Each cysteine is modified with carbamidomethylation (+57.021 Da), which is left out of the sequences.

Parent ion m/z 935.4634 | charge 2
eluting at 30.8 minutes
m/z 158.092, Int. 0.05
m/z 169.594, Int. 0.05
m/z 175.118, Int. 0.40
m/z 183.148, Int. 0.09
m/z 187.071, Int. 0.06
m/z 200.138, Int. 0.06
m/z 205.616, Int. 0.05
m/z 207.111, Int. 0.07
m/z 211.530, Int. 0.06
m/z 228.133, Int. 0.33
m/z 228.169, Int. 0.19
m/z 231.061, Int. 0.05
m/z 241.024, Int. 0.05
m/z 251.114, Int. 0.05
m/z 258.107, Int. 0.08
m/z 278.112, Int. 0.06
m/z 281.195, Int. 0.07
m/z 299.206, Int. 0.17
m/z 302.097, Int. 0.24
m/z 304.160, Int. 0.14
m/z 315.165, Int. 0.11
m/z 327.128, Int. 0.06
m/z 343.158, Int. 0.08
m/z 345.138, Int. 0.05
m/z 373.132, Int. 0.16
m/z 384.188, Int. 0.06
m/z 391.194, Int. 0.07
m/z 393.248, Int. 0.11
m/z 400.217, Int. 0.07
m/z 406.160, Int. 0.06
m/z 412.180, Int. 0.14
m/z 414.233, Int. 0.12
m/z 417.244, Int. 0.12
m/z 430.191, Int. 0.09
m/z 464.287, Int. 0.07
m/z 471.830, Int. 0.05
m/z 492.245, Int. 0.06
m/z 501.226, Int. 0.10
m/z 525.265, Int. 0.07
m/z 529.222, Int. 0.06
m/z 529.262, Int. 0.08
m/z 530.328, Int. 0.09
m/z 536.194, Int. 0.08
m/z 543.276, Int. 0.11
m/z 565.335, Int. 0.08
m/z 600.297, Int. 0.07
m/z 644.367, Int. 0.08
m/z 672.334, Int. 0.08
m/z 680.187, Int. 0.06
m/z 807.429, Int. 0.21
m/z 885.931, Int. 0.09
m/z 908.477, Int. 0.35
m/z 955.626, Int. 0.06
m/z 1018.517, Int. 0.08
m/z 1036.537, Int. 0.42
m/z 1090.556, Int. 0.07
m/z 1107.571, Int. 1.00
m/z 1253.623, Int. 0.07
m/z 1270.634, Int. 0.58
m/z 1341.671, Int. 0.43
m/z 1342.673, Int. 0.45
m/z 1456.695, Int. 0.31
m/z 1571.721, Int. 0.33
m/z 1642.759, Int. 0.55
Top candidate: VKADDAYAQTYNIIER, 0.99
Molecular formula: C82H128N22O28
Calculated mass: 1868.9268 Da
Precursor error: -7.8 ppm
Intensity explained: 79%
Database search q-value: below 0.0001
From protein: Endoribonuclease L-PSP (Fjoh_2372, A5FHC4)
Position in protein: 42-57
Protein's organism: Flavobacterium johnsoniae
Ions assigned:
175.118  y1
304.160  y2
417.244  y3
530.328  y4
644.367  y5
807.429  y6
908.477  y7
1036.537  y8
1107.571  y9
1270.634  y10
1341.671  y11
1456.695  y12
1571.721  y13
1642.759  y14
885.931  y15++
228.169  b2
299.206  b3
414.233  b4
529.262  b5
600.297  b6
158.092  y1-NH3
400.217  y3-NH3
1018.517  y8-H2O
281.195  b3-H2O
187.071  internal AD
200.138  internal KA
228.133  internal NI
231.061  internal DD
278.112  internal YN
302.097  internal ADD
315.165  internal KAD
373.132  internal ADDA
391.194  internal YNI
430.191  internal KADD
492.245  internal TYNI
1342.673  y11 iso1

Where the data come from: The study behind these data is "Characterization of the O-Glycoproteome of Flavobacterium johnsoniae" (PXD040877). The specimen is from Flavobacterium johnsoniae UW101. Peptides were produced with trypsin as the protease. The measurements were made on Orbitrap Fusion Lumos.